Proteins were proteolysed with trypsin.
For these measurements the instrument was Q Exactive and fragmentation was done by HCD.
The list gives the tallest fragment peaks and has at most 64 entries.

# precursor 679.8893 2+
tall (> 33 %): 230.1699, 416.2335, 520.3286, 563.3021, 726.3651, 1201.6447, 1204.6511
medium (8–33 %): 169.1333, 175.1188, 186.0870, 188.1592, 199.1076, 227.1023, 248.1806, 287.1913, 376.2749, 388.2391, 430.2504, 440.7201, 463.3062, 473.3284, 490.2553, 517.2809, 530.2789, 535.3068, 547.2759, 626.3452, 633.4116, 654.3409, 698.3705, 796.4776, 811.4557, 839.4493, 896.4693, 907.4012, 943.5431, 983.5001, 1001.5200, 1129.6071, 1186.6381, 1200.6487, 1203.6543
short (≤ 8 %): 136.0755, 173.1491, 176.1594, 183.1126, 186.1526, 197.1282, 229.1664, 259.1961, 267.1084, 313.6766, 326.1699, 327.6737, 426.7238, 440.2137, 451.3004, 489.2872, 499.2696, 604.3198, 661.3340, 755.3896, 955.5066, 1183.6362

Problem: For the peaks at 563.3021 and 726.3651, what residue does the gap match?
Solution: A residue mass of 163.0633, that of tyrosine (Y), matches the observed gap of 163.0630.

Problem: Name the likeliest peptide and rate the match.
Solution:
1. [+229.1629]-GEFYIGSK[+229.1629] (almost certain, 99%)

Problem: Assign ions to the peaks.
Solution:
376.27 → y1
463.31 → y2
520.33 → y3
633.41 → y4
796.48 → y5
943.54 → y6
287.19 → b1
416.23 → b2
563.30 → b3
726.37 → b4
839.45 → b5
896.47 → b6
983.50 → b7
259.20 → a1
388.24 → a2
535.31 → a3
698.37 → a4
811.46 → a5
955.51 → a7
136.08 → immonium Y
230.17 → intact tag

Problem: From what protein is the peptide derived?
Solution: Ceruloplasmin (CP, P00450), residues 771 to 778.

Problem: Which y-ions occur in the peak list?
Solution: y1, y2, y3, y4, y5 and y6.